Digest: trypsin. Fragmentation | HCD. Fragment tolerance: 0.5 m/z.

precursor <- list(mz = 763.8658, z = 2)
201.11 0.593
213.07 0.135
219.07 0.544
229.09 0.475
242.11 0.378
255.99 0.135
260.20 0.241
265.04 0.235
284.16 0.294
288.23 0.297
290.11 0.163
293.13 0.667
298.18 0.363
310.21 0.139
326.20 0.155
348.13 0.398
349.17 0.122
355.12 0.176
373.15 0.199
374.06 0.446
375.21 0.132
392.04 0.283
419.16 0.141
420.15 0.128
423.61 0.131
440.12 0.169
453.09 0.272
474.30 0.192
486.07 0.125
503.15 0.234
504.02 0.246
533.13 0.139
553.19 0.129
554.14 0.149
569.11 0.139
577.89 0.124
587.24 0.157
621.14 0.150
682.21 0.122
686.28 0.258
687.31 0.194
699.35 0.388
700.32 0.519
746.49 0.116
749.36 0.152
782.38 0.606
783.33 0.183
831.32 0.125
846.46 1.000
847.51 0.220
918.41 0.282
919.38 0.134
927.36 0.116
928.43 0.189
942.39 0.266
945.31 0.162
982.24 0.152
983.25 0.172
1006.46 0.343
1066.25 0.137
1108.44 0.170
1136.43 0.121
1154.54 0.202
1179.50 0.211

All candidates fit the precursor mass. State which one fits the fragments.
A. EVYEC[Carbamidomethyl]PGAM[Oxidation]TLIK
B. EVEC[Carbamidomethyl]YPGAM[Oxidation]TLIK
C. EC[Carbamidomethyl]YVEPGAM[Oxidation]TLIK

Answer: A (EVYEC[Carbamidomethyl]PGAM[Oxidation]TLIK).

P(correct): 99%
Fragment annotation: 201.11 = a2; 229.09 = b2; 242.11 = y2-H2O; 260.20 = y2; 373.15 = y3; 374.06 = b3-H2O; 375.21 = b3-H2O+i; 392.04 = b3; 474.30 = y4; 503.15 = b4-H2O; 699.35 = y12^2; 749.36 = y7; 846.46 = y8; 847.51 = y8+i; 1006.46 = y9; 1136.43 = b10-H2O; 1154.54 = b10